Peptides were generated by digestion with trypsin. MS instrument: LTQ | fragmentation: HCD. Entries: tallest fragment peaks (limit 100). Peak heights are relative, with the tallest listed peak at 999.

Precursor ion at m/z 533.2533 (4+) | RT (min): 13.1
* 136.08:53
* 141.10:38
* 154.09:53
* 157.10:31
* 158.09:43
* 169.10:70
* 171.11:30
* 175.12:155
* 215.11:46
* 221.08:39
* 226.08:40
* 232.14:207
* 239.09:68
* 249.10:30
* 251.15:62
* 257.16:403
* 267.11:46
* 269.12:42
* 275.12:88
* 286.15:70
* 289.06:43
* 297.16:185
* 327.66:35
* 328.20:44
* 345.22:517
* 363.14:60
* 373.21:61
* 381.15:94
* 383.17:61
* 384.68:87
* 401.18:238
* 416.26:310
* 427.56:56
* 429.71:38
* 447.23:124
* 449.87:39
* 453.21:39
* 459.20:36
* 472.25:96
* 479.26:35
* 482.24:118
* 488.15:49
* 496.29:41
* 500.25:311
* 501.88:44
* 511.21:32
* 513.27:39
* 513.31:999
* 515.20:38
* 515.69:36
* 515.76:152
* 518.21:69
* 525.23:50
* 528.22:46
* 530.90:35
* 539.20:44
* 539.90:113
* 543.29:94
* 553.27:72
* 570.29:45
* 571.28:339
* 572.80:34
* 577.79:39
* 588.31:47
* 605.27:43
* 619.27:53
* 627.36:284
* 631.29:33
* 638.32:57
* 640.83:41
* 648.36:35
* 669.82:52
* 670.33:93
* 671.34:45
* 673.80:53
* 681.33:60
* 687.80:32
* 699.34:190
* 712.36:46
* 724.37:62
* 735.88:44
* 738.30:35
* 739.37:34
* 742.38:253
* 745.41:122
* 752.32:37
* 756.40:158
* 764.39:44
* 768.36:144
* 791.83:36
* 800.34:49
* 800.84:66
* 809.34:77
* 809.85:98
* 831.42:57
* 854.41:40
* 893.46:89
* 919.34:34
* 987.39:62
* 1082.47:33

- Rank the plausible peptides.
  ERDVAQC[+47.9847]HLHHENPALGR [high]

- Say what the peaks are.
  513.31: y(5), 345.22: y(3), 257.16: y(5)^2+, 571.28: b(5), 500.25: b(4), 416.26: y(4), 627.36: y(6), 401.18: b(3), 232.14: y(2), 699.34: b(6), 756.40: y(7), 175.12: y(1), 515.76: y(9)^2+, 447.23: y(8)^2+, 482.24: b(4)-H2O, 539.90: b(13)^3+, 809.85: b(13)^2+ 13C, 472.25: a(4), 543.29: a(5), 381.15: int(HEN), 893.46: y(8), 275.12: int(HH), 809.34: b(13)^2+, 553.27: b(5)-H2O, 169.10: int(PA), 286.15: b(2), 518.21: int(HHEN), 800.84: b(13)-NH3^2+, 251.15: int(HL), 987.39: b(8), 383.17: b(3)-H2O, 681.33: b(6)-H2O, 363.14: int(HEN-H2O), 427.56: y(11)^3+, 619.27: b(10)^2+, 488.15: int(AQC[+47.9847]H), 800.34: b(13)-H2O^2+, 267.11: int(HE), 215.11: y(2)-NH3, 671.34: a(6), 539.20: int(C[+47.9847]HLH), 328.20: y(3)-NH3, 501.88: b(12)^3+, 289.06: int(C[+47.9847]H), 158.09: y(1)-NH3, 269.12: b(2)-NH3, 496.29: y(5)-NH3, 640.83: y(11)^2+, 141.10: int(PA-CO), 752.32: b(12)^2+, 739.37: y(7)-NH3, 1082.47: b(9)-H2O, 687.80: b(11)^2+, 249.10: int(HE-H2O), 171.11: int(VA)

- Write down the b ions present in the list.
  b2, b3, b4, b5, b6, b8, b10, b11, b12 and b13.

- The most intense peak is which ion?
  The ion at m/z 513.31 is y(5), corresponding to the last 5 residues (PALGR), charge 1+.